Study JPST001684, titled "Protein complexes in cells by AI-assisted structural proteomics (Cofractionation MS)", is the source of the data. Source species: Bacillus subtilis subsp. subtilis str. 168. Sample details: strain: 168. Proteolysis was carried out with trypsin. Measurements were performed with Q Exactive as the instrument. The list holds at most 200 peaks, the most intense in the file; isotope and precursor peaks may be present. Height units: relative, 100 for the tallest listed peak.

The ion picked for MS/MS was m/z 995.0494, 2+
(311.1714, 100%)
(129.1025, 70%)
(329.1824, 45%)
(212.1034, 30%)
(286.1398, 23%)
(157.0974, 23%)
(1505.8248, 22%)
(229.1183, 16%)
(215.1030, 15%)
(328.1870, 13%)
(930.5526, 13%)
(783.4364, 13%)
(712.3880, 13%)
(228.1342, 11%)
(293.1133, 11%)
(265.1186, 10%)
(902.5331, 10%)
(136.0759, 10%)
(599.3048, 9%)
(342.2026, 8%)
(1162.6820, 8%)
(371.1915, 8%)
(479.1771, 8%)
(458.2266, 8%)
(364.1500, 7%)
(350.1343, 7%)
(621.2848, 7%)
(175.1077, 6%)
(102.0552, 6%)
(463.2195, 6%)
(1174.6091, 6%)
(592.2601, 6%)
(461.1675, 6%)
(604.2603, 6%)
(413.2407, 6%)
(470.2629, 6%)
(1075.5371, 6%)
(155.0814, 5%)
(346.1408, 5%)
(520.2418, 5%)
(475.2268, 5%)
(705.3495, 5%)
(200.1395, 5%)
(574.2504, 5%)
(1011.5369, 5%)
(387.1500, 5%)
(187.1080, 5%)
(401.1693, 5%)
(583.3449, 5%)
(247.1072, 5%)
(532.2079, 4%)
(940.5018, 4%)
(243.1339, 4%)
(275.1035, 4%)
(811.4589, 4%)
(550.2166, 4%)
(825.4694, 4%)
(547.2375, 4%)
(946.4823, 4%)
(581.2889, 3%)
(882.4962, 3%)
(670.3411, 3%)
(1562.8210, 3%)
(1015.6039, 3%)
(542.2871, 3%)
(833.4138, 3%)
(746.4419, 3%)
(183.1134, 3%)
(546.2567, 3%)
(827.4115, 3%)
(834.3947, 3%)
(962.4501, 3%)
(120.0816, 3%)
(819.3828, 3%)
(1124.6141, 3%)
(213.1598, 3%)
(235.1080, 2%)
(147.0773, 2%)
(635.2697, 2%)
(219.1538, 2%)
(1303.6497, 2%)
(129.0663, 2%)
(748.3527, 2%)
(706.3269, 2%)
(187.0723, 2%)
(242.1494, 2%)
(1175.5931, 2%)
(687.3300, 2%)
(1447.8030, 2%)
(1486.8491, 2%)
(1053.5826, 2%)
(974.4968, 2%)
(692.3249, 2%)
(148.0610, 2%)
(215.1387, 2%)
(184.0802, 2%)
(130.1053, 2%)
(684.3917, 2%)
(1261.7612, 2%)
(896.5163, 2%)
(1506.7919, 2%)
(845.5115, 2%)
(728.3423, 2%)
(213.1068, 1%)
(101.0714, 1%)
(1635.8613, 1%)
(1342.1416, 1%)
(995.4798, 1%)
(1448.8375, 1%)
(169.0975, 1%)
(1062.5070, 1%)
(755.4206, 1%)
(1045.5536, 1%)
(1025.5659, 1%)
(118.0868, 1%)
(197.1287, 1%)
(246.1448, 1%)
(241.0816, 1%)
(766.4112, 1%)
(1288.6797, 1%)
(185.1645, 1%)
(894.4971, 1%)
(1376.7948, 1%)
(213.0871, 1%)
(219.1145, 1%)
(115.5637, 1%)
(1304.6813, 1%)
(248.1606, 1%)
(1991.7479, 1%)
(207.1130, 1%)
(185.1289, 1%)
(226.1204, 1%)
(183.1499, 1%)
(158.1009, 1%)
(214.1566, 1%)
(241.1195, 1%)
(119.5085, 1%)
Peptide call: DVIVDADVFIGVSVAGALTK
Certainty: good, 90%
PTMs: none
Calculated mass: 1988.0830 Da
Matched intensity: 19%
Backbone bonds with an ion: 12 of 19
Measured neutral mass: 1988.084 Da
Annotation:
  248.1606 y2
  746.4419 y8
  845.5115 y9
  902.5331 y10
  1015.6039 y11
  1162.6820 y12
  1261.7612 y13
  1376.7948 y14
  1447.8030 y15
  1562.8210 y16
  215.1030 b2
  328.1870 b3
  542.2871 b5
  728.3423 b7
  827.4115 b8
  974.4968 b9
  129.1025 y1-18
  187.1080 a2
  120.0816 Imm-F
  130.1053 y1-18 isotope